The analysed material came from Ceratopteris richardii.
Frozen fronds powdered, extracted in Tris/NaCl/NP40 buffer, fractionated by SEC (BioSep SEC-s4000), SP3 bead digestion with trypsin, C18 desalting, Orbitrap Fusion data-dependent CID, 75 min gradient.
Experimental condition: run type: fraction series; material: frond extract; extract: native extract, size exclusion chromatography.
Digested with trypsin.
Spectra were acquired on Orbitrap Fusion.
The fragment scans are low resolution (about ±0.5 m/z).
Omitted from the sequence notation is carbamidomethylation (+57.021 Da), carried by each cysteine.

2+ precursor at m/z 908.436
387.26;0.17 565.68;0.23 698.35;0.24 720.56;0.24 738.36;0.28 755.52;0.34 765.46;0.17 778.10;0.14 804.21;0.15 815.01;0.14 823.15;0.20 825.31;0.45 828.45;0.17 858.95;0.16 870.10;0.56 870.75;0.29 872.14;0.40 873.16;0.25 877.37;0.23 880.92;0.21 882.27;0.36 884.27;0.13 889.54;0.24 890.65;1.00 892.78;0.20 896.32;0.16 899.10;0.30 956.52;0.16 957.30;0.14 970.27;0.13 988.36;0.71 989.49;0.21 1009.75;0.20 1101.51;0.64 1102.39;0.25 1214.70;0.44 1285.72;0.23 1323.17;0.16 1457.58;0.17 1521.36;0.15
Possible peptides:
1. QDDTAALLYSSGTTGTSK - high, 90%
Calculated mass: 1814.8534 Da; Matched intensity: 36%; Bond coverage: 7 of 17; Neutral mass: 1814.857 Da
Marked peaks:
y_10: 988.36
y_11: 1101.51
y_9: 825.31
y_12: 1214.70
y_8: 738.36
y_11+i: 1102.39
b_7-NH3: 698.35
y_13: 1285.72
y_10+i: 989.49
y_15: 1457.58
b_8: 828.45
y_16-H2O²⁺: 778.10